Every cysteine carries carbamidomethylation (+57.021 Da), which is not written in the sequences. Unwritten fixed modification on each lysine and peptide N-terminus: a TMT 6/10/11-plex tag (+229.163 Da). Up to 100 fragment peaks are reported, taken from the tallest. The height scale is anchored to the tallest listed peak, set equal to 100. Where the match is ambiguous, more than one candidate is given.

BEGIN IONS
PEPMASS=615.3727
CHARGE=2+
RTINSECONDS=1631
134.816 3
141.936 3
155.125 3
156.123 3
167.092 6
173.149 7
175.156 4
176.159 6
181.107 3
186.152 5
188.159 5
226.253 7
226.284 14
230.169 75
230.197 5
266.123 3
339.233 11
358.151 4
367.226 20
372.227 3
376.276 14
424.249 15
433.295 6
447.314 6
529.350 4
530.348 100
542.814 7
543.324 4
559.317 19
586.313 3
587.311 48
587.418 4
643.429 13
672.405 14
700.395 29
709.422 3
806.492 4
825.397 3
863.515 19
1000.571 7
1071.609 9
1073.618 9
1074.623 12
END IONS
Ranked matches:
* HGYIPGK - 0.99
PTMs: only the fixed ones | Molecular formula: C52[13C]8H94N12[15N]2O13 | Error: -2.1 ppm | Cleavages seen: 6 of 6 | Source protein: Coronin-1C (CORO1C, Q9ULV4) | Species: Homo sapiens | Neutral mass: 1228.731 Da | Order not fixed by the main ion series: none
Fragment ions: {"230.169": "tag ion", "339.233": "a1", "367.226": "b1", "376.276": "y1", "424.249": "b2", "433.295": "y2", "530.348": "y3", "559.317": "a3", "587.311": "b3", "643.429": "y4", "700.395": "b4", "806.492": "y5", "863.515": "y6"}

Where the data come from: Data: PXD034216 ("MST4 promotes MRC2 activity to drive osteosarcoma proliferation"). The sample is from Homo sapiens. Sample conditions: strain: SaOS-2; material: osteosarcoma cells; tmt mix: MST4 overexpression and empty vector control, three replicates each. Proteins were proteolysed with trypsin. Measured on Orbitrap Fusion (HCD).